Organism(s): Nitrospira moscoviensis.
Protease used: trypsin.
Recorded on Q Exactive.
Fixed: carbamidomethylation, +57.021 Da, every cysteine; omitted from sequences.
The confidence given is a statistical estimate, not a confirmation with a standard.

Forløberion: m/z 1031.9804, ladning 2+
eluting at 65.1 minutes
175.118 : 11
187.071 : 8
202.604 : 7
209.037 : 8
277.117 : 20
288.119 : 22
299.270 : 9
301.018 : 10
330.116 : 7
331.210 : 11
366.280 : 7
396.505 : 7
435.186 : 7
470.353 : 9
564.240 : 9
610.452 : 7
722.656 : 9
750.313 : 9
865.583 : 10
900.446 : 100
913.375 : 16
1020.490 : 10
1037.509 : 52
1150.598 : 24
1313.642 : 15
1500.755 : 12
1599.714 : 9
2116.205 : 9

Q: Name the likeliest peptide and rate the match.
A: TGEFEWYIHPNTQEGVR
Confidence: near certain
Could also be: none close

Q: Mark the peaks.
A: {"y1+": 175.118, "int. GE": 187.071, "int. EF": 277.117, "b3+": 288.119, "y3+": 331.210, "b4+": 435.186, "b5+": 564.240, "b6+": 750.313, "y8+": 900.446, "b7+": 913.375, "y9-NH3+": 1020.490, "y9+": 1037.509, "y10+": 1150.598, "y11+": 1313.642}

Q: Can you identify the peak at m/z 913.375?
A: For m/z 913.375, the assignment is b7+: the first 7 residues (TGEFEWY), charge 1+.